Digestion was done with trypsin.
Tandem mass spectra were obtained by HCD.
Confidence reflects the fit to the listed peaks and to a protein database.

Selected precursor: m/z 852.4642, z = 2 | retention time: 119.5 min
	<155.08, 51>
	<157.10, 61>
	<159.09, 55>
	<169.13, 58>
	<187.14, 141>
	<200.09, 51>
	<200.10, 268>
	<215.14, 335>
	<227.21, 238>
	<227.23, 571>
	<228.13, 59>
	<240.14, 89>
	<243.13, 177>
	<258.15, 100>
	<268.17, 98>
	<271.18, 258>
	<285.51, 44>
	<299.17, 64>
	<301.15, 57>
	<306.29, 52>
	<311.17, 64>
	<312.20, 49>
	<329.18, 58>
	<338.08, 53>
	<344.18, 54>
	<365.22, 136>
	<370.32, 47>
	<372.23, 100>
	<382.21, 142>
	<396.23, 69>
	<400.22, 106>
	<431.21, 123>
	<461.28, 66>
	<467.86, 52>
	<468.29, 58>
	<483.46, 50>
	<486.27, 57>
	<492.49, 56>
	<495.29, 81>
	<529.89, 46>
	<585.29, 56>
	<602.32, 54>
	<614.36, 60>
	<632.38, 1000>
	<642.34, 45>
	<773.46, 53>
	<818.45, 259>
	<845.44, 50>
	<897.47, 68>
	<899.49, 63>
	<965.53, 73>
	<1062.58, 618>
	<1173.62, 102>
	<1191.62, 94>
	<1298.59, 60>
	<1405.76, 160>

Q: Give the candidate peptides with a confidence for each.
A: AAGVTIEPFWPGLFAK (prob. 99%)

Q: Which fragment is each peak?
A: int PG (155.08) | int GV (157.10) | immonium W (159.09) | int TI-CO (187.14) | b3+ (200.10) | int TI (215.14) | int AGV (228.13) | int GVT-H2O (240.14) | int IE (243.13) | int GVT (258.15) | int PGL (268.17) | a4+ (271.18) | b4+ (299.17) | int AGVT (329.18) | int TIE (344.18) | y3+ (365.22) | a5+ (372.23) | b5-H2O+ (382.21) | b5+ (400.22) | int PFW (431.21) | y4-NH3+ (461.28) | int PGLFA (486.27) | b6-H2O+ (495.29) | y6+ (632.38) | b7+ (642.34) | y7+ (818.45) | y8+ (965.53) | y9+ (1062.58) | y10-H2O+ (1173.62) | y10+ (1191.62) | y12+ (1405.76)

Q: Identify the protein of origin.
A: Large ribosomal subunit protein P1 (rplp1, Q6P5K5), residues 34 to 49.